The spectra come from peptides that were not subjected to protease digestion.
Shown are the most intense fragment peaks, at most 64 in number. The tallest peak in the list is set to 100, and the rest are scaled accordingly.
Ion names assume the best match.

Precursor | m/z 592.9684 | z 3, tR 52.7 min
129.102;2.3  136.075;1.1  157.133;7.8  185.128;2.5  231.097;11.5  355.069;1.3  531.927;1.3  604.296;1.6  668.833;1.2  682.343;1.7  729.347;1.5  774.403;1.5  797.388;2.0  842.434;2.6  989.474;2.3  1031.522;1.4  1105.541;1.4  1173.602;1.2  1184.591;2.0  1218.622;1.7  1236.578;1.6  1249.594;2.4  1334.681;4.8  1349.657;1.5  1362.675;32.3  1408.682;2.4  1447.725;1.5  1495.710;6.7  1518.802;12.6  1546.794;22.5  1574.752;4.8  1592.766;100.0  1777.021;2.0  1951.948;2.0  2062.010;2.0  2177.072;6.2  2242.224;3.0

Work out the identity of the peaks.
136.075 = immonium Y, 157.133 = a2, 185.128 = b2, 231.097 = y2, 604.296 = y5, 668.833 = b11^2, 1031.522 = y8, 1173.602 = b10, 1408.682 = y11, 1495.710 = y12, 1518.802 = a13, 1546.794 = b13, 1574.752 = y13-H2O, 1592.766 = y13

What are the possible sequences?
ALPSYVDRRDYPLPD, 0.99

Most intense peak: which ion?
m/z 1592.766 is y13: the last 13 residues (PSYVDRRDYPLPD), charge 1+.

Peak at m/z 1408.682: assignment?
m/z 1408.682, ion y11, the last 11 residues (YVDRRDYPLPD), charge 1+.

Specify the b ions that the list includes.
b2, b10, b11 and b13.